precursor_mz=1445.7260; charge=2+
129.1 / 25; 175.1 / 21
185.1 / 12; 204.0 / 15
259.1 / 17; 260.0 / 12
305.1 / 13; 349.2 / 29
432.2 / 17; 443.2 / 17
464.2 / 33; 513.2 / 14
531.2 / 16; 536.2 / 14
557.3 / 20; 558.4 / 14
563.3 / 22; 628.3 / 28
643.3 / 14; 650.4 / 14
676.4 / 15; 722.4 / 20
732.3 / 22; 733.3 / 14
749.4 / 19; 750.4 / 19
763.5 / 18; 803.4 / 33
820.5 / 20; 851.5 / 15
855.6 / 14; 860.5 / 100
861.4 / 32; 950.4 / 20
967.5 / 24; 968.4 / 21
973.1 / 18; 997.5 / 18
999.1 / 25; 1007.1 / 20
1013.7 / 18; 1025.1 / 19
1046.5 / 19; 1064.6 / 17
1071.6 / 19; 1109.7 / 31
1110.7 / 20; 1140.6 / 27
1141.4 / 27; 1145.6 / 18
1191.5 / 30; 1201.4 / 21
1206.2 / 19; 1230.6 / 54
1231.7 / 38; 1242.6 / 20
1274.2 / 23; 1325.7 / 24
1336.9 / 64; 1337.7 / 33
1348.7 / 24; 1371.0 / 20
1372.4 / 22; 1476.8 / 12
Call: AFPYGNVAFPHLTSSAPSWPSLVDTTK [high, 99%]
Modified residues: none
Elemental formula: C135H196N32O39
Calculated monoisotopic mass: 2889.4337 Da
Matched intensity: 46%
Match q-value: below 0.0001
Protein match: Pre-mRNA 3'-end-processing factor FIP1 (Fip1l1, Q9D824)
Residues: 408-434
Residues the ladder does not order: A1-F2, P3-G5, P10-H11, L12-A16, P17-W19, T25-K27
Assignments:
349.2	y3
464.2	y4
563.3	y5
676.4	y6
763.5	y7
860.5	y8
1230.6	y11
1071.6	y20++
1336.9	y25++
536.2	b5
650.4	b6
749.4	b7
820.5	b8
967.5	b9
1201.4	b11
129.1	y1-H2O
732.3	b7-NH3
803.4	b8-NH3
950.4	b9-NH3
1046.5	y9 or b10-H2O
1064.6	b10 or b20++
861.4	y8 isotope
1231.7	y11 isotope

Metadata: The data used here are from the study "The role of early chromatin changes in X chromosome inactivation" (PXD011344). The sample was taken from Mus musculus. The sample: strain: TX1072 female embryonic stem cell line or derived clone; material: embryonic stem cell nuclear extract; extract: anti-FLAG immunoprecipitation, on-bead digest. Cleaved with trypsin. Instrument = Orbitrap Fusion; fragmentation = HCD. Fragment masses are of low resolution, good to about 0.5 m/z.